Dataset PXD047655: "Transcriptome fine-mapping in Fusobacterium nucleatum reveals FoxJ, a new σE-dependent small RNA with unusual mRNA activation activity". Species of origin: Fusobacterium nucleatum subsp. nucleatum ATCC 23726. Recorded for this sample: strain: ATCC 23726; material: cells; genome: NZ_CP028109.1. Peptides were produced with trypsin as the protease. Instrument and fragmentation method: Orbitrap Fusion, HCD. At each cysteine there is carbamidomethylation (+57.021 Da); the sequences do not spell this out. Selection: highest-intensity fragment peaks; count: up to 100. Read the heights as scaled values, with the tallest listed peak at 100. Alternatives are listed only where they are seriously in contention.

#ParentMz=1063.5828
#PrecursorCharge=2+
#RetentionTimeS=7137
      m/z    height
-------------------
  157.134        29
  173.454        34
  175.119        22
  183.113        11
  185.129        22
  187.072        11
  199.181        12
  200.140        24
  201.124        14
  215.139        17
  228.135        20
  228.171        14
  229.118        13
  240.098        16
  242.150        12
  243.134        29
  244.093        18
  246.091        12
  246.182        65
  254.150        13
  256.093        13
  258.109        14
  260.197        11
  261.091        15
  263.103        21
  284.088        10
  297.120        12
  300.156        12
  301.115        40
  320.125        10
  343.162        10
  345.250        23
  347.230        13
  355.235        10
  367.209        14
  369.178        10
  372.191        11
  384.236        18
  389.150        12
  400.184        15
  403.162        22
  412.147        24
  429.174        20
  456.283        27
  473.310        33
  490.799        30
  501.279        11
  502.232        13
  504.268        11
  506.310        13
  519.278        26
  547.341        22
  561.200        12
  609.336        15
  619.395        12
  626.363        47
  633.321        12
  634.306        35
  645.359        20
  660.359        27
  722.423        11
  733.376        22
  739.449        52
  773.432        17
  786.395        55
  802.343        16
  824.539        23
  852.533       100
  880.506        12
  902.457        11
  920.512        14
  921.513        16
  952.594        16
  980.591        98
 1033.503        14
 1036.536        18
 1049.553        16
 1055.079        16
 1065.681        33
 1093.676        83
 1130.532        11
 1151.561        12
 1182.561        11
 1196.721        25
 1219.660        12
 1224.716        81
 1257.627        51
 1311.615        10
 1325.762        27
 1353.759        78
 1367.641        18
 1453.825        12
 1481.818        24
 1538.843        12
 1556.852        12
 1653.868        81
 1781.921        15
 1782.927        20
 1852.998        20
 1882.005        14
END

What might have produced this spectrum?
NLRLELIQLMEQGDQVVK
Conf.: 99%

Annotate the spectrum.
  200.14 a2
  215.14 internal-LE-CO
  228.14 b2
  228.17 y2-H2O
  240.10 internal-EQ-H2O
  242.15 internal-IQ
  243.13 internal-LE
  244.09 internal-DQ
  246.18 y2
  258.11 internal-EQ
  261.09 internal-ME
  301.12 internal-QGD
  343.16 internal-DQV
  345.25 y3
  355.24 internal-LIQ
  367.21 b3-NH3
  384.24 b3
  389.15 internal-MEQ
  400.18 internal-GDQV
  429.17 internal-QGDQ
  456.28 y4-NH3
  473.31 y4
  502.23 internal-QLME
  547.34 b9^2
  609.34 b5-NH3
  626.36 b5
  645.36 y6
  722.42 b6-NH3
  739.45 b6
  824.54 a7
  852.53 b7
  902.46 y8
  952.59 a8
  980.59 b8
  1033.50 y9
  1055.08 prec-NH3^2
  1065.68 a9
  1093.68 b9
  1196.72 a10
  1224.72 b10
  1257.63 y11-NH3
  1325.76 a11
  1353.76 b11
  1453.83 a12
  1481.82 b12
  1538.84 b13
  1653.87 b14
  1781.92 b15
  1782.93 b15 isotope
  1882.01 y16-NH3
Likely co-fragmented peptide: FDGTIEVTDDGFVVNGDSIK [z=2] - y2 260.20, b2 263.10, b3 320.13, y3 347.23, y5 519.28, y6 633.32